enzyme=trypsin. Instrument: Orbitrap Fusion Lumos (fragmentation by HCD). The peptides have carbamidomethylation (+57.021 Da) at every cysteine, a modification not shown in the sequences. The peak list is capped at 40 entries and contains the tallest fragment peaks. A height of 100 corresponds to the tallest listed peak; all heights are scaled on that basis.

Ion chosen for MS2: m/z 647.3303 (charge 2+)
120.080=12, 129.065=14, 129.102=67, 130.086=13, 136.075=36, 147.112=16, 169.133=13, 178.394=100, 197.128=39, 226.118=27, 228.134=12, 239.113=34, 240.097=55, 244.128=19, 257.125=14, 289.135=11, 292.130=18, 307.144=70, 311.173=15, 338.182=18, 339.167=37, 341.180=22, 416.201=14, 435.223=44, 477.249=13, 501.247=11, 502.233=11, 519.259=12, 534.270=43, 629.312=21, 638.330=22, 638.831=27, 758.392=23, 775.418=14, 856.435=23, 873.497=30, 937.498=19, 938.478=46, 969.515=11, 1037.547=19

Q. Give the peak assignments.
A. 147.112 is y1 +K, 307.144 is y2 +C, 477.249 is y4 +GI, 534.270 is y5 +G, 775.418 is y7 +QL, 938.478 is y8 +Y, 1037.547 is y9 +V, 257.125 is b2 +QQ, 519.259 is b4 +VY, 129.102 is y1-H2O, 130.086 is y1-NH3, 289.135 is y2-H2O, 758.392 is y7-NH3, 239.113 is b2-H2O, 240.097 is b2-NH3, 338.182 is b3-H2O, 339.167 is b3-NH3, 501.247 is b4-H2O, 502.233 is b4-NH3, 629.312 is b5-H2O, 856.435 is b8-H2O, 969.515 is b9-H2O, 638.330 is precursor-H2O++, 638.831 is precursor-NH3++, 228.134 is int. QV, 292.130 is int. YQ, 136.075 is imm. Y

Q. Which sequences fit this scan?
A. QQVYQLGGICK, probability 0.90

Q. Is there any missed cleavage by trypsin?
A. No missed cleavages.

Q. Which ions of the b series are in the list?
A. b2 and b4.